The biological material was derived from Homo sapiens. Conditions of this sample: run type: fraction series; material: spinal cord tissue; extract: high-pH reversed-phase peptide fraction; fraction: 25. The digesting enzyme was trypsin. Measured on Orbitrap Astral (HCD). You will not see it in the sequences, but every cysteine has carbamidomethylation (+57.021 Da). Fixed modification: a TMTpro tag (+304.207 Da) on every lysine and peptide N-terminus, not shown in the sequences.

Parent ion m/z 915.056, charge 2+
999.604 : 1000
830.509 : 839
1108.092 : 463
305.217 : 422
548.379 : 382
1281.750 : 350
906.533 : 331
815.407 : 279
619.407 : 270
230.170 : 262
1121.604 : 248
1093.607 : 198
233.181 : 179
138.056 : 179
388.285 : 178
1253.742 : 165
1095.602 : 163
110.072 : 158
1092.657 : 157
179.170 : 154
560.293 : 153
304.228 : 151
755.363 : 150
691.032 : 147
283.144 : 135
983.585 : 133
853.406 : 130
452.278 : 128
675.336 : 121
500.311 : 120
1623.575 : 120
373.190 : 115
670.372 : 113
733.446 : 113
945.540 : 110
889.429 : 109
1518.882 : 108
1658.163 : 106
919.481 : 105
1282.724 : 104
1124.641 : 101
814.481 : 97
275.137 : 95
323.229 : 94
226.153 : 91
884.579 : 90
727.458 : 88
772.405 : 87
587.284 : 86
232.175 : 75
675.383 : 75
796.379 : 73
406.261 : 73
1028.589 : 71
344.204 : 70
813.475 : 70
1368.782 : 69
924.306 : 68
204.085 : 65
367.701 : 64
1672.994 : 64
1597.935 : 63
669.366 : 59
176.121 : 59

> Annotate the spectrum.
  999.604 b3
  830.509 y5
  548.379 y2
  1281.750 b6
  906.533 precursor-17^2
  619.407 y3
  1253.742 a6
  452.278 b1
  733.446 y4
  945.540 y6
  884.579 b2
  813.475 y5-17

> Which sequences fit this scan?
FKDPNAPK [firm, 99%]

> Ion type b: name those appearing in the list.
b1, b2, b3 and b6.

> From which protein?
High mobility group protein B1 (HMGB1, P09429), residues 89 to 96; number of other genes with the same peptide: 2.

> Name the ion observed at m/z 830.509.
The ion y5 gives the peak at m/z 830.509; it corresponds to the last 5 residues (PNAPK), charge 1+.

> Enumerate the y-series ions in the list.
y2, y3, y4, y5 and y6.